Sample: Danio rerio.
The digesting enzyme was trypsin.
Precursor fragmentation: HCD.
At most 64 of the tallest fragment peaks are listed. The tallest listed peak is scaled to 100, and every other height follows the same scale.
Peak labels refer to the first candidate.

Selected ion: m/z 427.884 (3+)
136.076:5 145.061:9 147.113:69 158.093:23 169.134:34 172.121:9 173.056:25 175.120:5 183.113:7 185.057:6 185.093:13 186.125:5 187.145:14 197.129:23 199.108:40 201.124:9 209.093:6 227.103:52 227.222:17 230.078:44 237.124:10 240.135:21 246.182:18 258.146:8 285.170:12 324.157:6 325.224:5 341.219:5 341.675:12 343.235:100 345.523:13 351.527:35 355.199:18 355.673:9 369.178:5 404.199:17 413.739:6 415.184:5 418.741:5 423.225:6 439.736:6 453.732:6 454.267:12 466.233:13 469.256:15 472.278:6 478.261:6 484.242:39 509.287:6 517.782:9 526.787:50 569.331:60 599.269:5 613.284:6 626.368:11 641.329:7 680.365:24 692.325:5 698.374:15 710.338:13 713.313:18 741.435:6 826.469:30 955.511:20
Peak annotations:
  343.235 y3
  147.113 y1
  569.331 y5
  227.103 int(PE)
  526.787 y9++
  230.078 b3
  199.108 int(PE-CO)
  484.242 int(PEKE)
  351.527 y9+++
  169.134 int(PV-CO)
  826.469 y7
  173.056 int(GD)
  680.365 y6-H2O
  197.129 int(PV)
  240.135 int(EK-H2O)
  955.511 y8
  355.199 int(PEK)
  246.182 y2
  713.313 b7
  469.256 y8-H2O++
  698.374 y6
  710.338 int(PEKEPE)
  285.170 y5++
  454.267 y4-H2O
  172.121 y3++
  517.782 y9-H2O++
  145.061 int(GD-CO)
  258.146 int(EK)
  324.157 int(PEP)
  478.261 y8++
  423.225 int(PEPV)
  413.739 y7++
  209.093 int(PE-H2O)
  472.278 y4
  325.224 y3-H2O
Top hit: GGDPEKEPEPVK (confident, 99%)
Modified residues: none | Molecular formula: C55H88N14O21 | Theoretical neutral mass: 1280.6248 Da | Cleavages seen: 9 of 11 | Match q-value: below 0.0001 | From protein: NADH dehydrogenase [ubiquinone] 1 beta subcomplex subunit 8, mitochondrial (ndufb8, Q6P5L5) | Location: 173-184 | Precursor neutral mass: 1280.630 Da | Order taken from the database: G1-D3